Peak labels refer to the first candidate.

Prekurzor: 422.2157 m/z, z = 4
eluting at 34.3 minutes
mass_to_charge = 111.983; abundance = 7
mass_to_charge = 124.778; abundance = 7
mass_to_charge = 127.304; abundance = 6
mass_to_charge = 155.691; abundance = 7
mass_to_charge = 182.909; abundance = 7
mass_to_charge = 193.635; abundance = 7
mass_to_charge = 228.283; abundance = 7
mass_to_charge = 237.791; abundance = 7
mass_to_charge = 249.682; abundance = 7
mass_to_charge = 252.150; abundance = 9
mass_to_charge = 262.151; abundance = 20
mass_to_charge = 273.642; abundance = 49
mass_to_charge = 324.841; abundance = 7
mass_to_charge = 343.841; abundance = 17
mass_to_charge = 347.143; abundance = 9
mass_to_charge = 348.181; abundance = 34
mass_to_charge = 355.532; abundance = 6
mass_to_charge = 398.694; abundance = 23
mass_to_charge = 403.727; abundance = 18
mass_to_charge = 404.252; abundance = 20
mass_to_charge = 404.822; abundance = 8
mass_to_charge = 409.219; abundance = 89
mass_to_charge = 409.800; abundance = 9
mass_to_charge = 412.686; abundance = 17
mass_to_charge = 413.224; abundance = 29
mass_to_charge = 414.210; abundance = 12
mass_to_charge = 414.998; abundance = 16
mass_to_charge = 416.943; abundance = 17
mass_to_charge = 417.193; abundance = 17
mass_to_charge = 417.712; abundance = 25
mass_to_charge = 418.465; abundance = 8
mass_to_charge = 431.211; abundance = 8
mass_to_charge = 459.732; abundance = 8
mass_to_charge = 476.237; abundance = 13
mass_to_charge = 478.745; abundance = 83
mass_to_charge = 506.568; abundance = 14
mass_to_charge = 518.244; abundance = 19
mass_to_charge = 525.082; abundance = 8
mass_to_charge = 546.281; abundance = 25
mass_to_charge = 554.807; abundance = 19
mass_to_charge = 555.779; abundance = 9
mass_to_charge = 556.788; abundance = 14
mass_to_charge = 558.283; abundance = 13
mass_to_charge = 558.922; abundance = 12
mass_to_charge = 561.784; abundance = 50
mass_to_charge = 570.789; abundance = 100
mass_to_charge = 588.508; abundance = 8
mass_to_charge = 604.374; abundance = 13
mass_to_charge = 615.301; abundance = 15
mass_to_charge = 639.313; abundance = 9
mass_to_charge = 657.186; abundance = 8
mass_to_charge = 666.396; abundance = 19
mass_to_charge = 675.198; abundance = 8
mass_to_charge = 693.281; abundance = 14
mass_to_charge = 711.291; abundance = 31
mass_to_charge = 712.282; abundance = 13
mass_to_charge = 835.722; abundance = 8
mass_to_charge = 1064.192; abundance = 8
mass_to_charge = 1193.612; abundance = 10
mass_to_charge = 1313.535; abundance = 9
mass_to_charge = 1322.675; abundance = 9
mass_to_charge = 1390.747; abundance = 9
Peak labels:
262.151 → y2 +SR
409.219 → y3 +F
546.281 → y4 +H
273.642 → y4^2+
431.211 → y7^2+ +MPS
413.224 → b8^2+
478.745 → b9^2+ +M
570.789 → b11^2+ +PS
639.313 → b12^2+ +H
615.301 → y5-18
561.784 → b11-18^2+
417.712 → precursor-18^4+
Possible sequences:
1. GGRQRNGVMPSHFSR, probability 90%
Modifications: none
Elemental formula: C69H112N28O20S
Calculated mass: 1684.8328 Da
Bonds covered: 5 of 14
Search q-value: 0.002

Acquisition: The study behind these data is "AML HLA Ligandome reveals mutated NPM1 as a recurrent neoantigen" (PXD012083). Biological source: Homo sapiens. Conditions of this sample: material: peripheral blood mononuclear cells; clinical group: acute myeloid leukemia; extract: HLA-bound peptides (immunoprecipitation). No protease was added before measurement. Ions fragmented via CID.